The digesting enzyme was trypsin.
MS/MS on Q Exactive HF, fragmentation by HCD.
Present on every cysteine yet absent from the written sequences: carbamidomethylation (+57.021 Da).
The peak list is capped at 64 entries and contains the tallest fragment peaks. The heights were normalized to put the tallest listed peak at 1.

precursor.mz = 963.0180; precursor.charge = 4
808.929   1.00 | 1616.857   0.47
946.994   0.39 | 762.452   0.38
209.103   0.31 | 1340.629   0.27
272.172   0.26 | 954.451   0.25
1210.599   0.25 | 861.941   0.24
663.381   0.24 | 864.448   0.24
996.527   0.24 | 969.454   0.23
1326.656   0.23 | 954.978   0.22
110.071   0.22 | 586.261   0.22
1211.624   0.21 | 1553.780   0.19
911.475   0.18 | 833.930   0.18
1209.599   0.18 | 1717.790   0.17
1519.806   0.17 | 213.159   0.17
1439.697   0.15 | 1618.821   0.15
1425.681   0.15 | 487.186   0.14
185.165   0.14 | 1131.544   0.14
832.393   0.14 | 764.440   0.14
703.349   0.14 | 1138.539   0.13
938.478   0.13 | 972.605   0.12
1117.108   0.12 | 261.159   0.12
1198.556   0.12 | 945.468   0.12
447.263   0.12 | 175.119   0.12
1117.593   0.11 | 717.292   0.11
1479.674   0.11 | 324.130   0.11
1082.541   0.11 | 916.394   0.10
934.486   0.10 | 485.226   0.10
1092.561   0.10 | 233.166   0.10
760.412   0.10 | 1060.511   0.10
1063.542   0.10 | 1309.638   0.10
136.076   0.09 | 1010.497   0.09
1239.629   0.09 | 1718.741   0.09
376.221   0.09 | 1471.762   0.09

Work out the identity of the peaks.
175.119	y1
272.172	y2
703.349	y6
832.393	y7
969.454	y8
485.226	y8++
1082.541	y9
1210.599	y10
1519.806	y13
760.412	y13++
1616.857	y14
808.929	y14++
213.159	b2
663.381	b6
762.452	b7
972.605	b9
861.941	b16++
911.475	b17++
946.994	b18++
996.527	b19++
1117.108	b21++
864.448	y15-NH3++
938.478	b18-NH3++
185.165	a2
110.071	immonium H
136.076	immonium Y

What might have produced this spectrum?
1. VLLEAHVPLPHGTDNEVAVLQPPLVQLHEGNPYPR: 99%
Probable co-eluting peptide: HADYVMAQMDGLFAGATK, charge 2, m/z 963.45; its peaks: b2 209.103, b3 324.130, y4 376.221, b5 586.261, b8 916.394, y10 1010.497, y12 1209.599, y13 1340.629, y14 1439.697, y16 1717.790